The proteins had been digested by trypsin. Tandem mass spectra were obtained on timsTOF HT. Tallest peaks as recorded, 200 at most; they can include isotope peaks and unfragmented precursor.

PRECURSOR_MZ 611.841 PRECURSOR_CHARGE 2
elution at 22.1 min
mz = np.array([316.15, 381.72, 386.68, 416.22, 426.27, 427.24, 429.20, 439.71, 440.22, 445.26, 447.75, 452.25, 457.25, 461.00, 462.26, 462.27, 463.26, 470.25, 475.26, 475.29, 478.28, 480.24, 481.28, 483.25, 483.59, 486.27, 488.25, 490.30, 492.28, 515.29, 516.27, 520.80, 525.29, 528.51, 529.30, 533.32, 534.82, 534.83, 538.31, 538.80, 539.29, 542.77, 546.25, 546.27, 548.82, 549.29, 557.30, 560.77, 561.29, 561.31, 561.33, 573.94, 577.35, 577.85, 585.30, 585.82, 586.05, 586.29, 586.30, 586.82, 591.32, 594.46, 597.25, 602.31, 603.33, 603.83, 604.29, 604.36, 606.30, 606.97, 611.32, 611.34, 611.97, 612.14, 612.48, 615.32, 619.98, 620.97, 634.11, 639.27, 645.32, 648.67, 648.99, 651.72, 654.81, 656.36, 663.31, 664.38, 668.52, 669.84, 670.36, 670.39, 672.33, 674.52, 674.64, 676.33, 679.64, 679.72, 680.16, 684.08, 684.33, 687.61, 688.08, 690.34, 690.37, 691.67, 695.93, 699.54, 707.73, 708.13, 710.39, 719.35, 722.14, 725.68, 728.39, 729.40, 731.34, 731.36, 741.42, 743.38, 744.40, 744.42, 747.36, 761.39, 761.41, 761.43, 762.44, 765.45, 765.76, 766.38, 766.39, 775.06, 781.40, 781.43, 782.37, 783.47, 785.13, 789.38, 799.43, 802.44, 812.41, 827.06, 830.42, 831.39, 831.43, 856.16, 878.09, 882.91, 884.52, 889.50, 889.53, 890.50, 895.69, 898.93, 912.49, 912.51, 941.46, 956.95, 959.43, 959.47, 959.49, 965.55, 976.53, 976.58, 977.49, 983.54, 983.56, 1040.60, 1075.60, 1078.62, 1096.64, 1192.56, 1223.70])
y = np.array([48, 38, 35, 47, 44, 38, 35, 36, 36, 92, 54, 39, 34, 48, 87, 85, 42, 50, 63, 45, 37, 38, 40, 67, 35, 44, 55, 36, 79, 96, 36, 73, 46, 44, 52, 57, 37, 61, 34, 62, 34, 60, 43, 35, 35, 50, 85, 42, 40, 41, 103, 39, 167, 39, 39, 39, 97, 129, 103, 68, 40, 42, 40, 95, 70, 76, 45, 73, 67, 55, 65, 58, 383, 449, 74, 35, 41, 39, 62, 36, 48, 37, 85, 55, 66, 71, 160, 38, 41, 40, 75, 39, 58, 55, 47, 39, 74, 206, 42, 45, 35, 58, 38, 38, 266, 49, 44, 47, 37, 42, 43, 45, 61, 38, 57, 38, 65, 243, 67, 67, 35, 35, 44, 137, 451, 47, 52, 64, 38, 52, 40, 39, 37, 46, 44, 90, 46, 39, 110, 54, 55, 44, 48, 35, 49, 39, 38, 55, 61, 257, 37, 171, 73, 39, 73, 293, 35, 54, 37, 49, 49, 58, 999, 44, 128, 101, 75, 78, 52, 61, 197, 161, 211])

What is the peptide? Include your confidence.
FVSKAEVSEVK, probability 99%

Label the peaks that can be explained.
976.53 y9, 761.41 b7, 690.37 y6, 889.50 y8, 890.50 y8 iso1, 977.49 b9, 561.33 y5, 515.29 b5-H2O, 445.26 y8^2, 462.26 y4, 462.27 b4, 603.33 parent-NH3^2, 743.38 y7-H2O, 533.32 b5, 1075.60 y10, 529.30 y10-H2O^2, 831.43 b8-NH3, 959.47 b9-H2O, 959.49 y9-NH3, 645.32 b6-NH3, 416.22 b8-NH3^2, 463.26 y4 iso1, 480.24 b9-H2O^2, 516.27 b5-NH3, 744.40 b7-NH3, 538.31 y10^2

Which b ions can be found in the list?
b4, b5, b7 and b9.

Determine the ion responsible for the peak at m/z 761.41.
mz=761.41; ion=b7; description=the first 7 residues (FVSKAEV), charge 1+

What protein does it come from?
Biotin carboxyl carrier protein of acetyl-CoA carboxylase (accB, A0A3M7L821), residues 12 to 22.